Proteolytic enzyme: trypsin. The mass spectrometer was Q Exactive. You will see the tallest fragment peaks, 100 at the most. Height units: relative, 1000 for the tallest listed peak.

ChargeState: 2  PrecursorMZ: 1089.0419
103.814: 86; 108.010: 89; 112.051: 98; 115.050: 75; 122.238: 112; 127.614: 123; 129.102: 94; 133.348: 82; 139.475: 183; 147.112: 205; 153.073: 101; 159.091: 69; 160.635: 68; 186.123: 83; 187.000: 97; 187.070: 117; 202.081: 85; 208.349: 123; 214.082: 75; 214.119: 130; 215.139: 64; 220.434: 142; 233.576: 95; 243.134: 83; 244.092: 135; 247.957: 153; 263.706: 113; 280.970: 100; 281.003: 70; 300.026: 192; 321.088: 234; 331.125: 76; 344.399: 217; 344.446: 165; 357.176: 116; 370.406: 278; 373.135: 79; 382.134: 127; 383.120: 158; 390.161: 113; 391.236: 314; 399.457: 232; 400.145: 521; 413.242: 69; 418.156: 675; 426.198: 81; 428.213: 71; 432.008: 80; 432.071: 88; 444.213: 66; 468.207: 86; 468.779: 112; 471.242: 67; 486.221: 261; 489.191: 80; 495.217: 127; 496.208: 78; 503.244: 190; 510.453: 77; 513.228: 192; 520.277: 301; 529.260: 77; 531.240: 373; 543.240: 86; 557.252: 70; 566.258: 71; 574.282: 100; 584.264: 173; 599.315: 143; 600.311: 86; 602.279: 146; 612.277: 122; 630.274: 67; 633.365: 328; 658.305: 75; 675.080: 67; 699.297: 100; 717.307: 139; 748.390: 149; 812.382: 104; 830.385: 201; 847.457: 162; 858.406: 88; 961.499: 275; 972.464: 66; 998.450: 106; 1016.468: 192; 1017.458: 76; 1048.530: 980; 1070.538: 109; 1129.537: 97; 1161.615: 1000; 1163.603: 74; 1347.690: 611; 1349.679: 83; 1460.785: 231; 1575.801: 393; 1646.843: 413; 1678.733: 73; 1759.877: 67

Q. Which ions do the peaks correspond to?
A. 147.112 (y1+), 391.236 (y3+), 520.277 (y4+), 633.365 (y5+), 748.390 (y6+), 847.457 (y7+), 961.499 (y8+), 1048.530 (y9+), 1161.615 (y10+), 1347.690 (y11+), 1460.785 (y12+), 1575.801 (y13+), 1646.843 (y14+), 418.156 (b5+), 531.240 (b6+), 602.279 (b7+), 717.307 (b8+), 830.385 (b9+), 1016.468 (b10+), 1129.537 (b11+), 129.102 (y1-H2O+), 214.082 (b3-H2O+), 400.145 (b5-H2O+), 513.228 (b6-H2O+), 584.264 (b7-H2O+), 699.297 (b8-H2O+), 812.382 (b9-H2O+), 998.450 (b10-H2O+), 390.161 (a5+), 503.244 (a6+), 574.282 (a7+), 115.050 (internal GG), 186.123 (internal NV-CO), 187.070 (internal GE), 202.081 (internal SN), 214.119 (internal NV), 215.139 (internal EI-CO), 243.134 (internal EI), 244.092 (internal GGE), 331.125 (internal SGGE), 357.176 (internal GGEI), 471.242 (internal DLEL), 159.091 (immonium W)

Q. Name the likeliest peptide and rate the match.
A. {"SSGGEIADLWLSNVDLELMK": "confident"}